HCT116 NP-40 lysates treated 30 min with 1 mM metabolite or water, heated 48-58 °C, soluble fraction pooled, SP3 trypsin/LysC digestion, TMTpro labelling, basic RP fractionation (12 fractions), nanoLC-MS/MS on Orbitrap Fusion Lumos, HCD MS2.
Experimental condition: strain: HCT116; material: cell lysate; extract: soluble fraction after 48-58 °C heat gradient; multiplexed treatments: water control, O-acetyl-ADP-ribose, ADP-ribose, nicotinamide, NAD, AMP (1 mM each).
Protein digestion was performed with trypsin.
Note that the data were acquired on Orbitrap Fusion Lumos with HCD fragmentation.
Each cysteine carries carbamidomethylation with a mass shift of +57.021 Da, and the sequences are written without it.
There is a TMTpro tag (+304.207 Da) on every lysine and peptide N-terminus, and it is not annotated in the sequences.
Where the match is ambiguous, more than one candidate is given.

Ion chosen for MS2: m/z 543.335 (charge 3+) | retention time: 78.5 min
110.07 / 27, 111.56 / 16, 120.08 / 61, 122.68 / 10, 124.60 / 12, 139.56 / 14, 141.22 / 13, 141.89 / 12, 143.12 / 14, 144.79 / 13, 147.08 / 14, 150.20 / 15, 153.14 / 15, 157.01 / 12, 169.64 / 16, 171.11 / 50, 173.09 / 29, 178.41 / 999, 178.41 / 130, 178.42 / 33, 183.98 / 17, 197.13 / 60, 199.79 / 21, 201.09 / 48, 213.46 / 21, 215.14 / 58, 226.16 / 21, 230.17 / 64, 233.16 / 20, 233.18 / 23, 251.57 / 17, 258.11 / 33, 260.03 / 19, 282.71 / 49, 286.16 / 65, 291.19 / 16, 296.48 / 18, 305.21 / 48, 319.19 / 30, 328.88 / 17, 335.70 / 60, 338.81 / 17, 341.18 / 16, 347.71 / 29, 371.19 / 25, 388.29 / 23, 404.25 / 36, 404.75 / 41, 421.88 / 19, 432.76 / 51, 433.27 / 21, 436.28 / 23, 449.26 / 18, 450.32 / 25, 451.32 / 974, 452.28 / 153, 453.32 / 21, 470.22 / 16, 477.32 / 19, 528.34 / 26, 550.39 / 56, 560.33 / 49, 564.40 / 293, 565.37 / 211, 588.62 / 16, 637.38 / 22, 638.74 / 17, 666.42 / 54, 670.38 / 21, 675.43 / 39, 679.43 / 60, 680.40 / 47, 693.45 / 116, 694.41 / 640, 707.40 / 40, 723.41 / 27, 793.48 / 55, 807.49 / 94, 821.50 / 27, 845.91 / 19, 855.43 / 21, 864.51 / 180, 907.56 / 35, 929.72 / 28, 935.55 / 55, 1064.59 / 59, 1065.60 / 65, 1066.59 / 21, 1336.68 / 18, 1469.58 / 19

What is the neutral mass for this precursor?
Result 1626.983 Da; calc: (m/z − 1.00728) × 3.

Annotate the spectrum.
immonium F at 120.08, internal-LG-CO at 143.12, internal-LG at 171.11, internal-AE-CO at 173.09, internal-AE at 201.09, y1²⁺ at 226.16, internal-GAE at 258.11, y2²⁺ at 282.71, intact tag at 305.21, internal-ELGA at 371.19, y1 at 451.32, b1 at 452.28, y2 at 564.40, b2 at 565.37, a3 at 666.42, y3-H2O at 675.43, y3 at 693.45, b3 at 694.41, b4 at 807.49, y5 at 821.50, b5 at 864.51, a6 at 907.56, b6 at 935.55, b7 at 1064.59, b7 13C at 1065.60

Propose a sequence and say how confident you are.
FIELGAEIK - 99%

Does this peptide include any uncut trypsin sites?
Missed sites: 0.

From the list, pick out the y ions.
y1, y2, y3 and y5.